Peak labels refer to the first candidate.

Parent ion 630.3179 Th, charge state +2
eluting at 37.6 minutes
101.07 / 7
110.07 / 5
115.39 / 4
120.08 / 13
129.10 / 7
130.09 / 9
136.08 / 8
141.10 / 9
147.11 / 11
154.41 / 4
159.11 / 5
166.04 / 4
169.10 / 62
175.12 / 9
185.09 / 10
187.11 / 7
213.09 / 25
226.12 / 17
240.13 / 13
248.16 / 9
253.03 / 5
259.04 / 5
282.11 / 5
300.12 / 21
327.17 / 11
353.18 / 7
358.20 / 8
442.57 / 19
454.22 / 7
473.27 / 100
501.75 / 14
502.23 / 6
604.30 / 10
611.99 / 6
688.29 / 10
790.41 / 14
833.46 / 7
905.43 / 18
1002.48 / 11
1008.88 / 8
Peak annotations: {"147.11": "y1", "248.16": "y2", "473.27": "y4", "604.30": "y5", "790.41": "y7", "905.43": "y8", "1002.48": "y9", "501.75": "y9^2", "187.11": "b2", "129.10": "y1-18", "130.09": "y1-17", "358.20": "y3-18", "169.10": "b2-18", "240.13": "b3-18", "159.11": "a2", "185.09": "internal PD-28", "213.09": "internal PD", "226.12": "internal PQ", "282.11": "internal PDS-18", "300.12": "internal PDS", "327.17": "internal PQT", "101.07": "Q immonium"}
Shortlist: {"VSAPDSVMPQTK": 0.99}
PTMs: none
Chemical formula: C53H90N14O19S
Share of listed intensity explained: 74%
Bonds covered: 8 of 11
Specificity: one end was not made by the enzyme
Order not shown by the fragments: V1-S2, S6-V7, P9-Q10

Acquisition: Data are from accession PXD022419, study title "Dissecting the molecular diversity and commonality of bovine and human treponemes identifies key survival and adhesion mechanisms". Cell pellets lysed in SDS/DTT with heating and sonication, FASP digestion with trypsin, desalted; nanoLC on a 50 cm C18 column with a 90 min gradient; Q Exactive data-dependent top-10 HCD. Experimental condition: material: cell pellet. Protease used: trypsin. Acquisition was done on Q Exactive.